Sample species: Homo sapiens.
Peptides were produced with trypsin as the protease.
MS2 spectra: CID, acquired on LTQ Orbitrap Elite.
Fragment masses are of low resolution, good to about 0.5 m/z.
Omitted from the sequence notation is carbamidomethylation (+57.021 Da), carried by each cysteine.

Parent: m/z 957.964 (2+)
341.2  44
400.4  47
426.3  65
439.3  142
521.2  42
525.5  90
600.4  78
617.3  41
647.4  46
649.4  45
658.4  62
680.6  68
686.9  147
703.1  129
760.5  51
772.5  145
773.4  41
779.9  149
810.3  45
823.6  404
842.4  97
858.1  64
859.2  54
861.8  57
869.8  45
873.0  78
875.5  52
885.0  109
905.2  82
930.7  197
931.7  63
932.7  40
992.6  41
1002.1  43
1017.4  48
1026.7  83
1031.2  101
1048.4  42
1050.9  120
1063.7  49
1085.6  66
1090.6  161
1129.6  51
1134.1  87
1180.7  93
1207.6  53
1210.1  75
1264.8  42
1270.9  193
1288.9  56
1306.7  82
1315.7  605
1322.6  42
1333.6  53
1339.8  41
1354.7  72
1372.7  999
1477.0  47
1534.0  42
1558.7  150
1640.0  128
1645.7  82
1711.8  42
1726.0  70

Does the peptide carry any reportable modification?
Modifications to report: none.

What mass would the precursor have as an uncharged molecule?
First m/z − 1.00728, then × 2: 1913.913 Da.

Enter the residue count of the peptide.
Residues: 17.

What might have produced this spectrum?
- GLVSWGPQCGTYGLYTR [secure]

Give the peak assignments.
439.3: y3, 772.5: y6, 930.7: y8, 1090.6: y9, 1315.7: y11, 658.4: y11^2, 1372.7: y12, 686.9: y12^2, 1558.7: y13, 779.9: y13^2, 1645.7: y14, 823.6: y14^2, 873.0: y15^2, 600.4: b6, 1306.7: b12, 1640.0: b15, 1354.7: y12-H2O, 525.5: b5-H2O, 773.4: y6 isotope, 931.7: y8 isotope